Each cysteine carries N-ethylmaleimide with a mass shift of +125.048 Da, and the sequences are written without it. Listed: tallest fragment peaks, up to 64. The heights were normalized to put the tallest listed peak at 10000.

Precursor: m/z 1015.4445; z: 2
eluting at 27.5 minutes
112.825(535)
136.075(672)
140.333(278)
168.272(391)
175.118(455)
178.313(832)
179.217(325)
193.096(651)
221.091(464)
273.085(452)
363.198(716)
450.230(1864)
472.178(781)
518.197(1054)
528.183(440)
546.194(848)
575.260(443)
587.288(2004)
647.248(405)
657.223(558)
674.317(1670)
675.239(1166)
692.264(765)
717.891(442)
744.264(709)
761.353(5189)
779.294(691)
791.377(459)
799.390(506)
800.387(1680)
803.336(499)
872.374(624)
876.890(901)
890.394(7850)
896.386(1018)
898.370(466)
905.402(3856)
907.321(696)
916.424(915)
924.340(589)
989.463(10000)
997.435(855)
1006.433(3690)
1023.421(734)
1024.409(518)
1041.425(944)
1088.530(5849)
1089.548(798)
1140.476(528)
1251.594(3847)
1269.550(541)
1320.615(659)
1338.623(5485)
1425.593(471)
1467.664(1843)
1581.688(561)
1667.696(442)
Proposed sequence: GYGGGGNESYVVESSHSSTR
Confidence: confident, 99%
Modified residues: none | Share of listed intensity explained: 78% | Observed mass: 2028.874 Da
Fragment annotation:
136.075	Imm-Y
175.118	y1
193.096	a2
221.091	b2
363.198	y3
450.230	y4
546.194	b7-17
587.288	y5
674.317	y6
675.239	b8-17
692.264	b8
761.353	y7
779.294	b9
876.890	y17(2+)
890.394	y8
905.402	y18(2+)
924.340	b10-18
989.463	y9
1006.433	precursor-18(2+)
1023.421	b11-18
1041.425	b11
1088.530	y10
1251.594	y11
1320.615	y12-18
1338.623	y12
1425.593	b15-18
1467.664	y13
1667.696	b17

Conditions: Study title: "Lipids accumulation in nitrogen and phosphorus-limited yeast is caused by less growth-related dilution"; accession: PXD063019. The study covers Yarrowia lipolytica and Rhodotorula toruloides. Sample details: strain: IFO0880; material: cells; method: label-free data-dependent acquisition, Orbitrap Fusion Lumos. The digest was prepared with trypsin. Fragmentation used: HCD.